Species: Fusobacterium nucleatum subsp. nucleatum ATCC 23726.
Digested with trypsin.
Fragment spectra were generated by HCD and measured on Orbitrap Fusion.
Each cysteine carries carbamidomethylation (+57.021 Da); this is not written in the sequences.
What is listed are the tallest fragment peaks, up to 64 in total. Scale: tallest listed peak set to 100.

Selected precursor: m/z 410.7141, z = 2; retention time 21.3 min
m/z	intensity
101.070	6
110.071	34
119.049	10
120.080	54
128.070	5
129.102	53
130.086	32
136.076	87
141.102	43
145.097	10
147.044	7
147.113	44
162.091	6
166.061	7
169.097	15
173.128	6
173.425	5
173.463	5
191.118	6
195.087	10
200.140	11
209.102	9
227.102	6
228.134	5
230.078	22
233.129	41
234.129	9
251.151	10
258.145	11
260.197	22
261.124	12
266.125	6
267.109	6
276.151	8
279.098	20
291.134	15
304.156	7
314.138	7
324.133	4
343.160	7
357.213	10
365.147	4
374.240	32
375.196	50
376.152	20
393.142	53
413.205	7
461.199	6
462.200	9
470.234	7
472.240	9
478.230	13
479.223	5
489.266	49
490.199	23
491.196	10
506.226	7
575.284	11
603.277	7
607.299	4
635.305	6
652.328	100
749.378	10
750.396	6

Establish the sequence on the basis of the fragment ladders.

Precursor m/z 410.7141, charge 2+, neutral mass 819.414 Da.

y series, read from the C-terminus, beginning at water plus a proton (19.018):
y1 147.113: +128.095 = K
y2 260.197: +113.084 = L/I
y3 374.240: +114.043 = N
y4 489.266: +115.026 = D
y5 652.328: +163.062 = Y
y6 749.378: +97.050 = P
Beyond the last y ion, up to the whole peptide (MH+): 71.04 = A

So the match is APYDNLK, and its mass works out to 819.413 Da. These steps cannot tell L from I.

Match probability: 99%
Identified fragments: 652.328 y5, 136.076 Imm-Y, 129.102 y1-18, 393.142 internal YDN, 375.196 y6^2, 489.266 y4, 147.113 y1, 141.102 a2, 233.129 internal PY-28, 374.240 y3, 130.086 y1-17, 260.197 y2, 230.078 internal DN, 279.098 internal YD, 376.152 internal PYD, 169.097 b2, 261.124 internal PY, 200.140 internal NL-28, 749.378 y6, 357.213 y3-17, 472.240 y4-17, 603.277 internal PYDNL, 343.160 internal DNL, 506.226 internal YDNL, 635.305 y5-17, 228.134 internal NL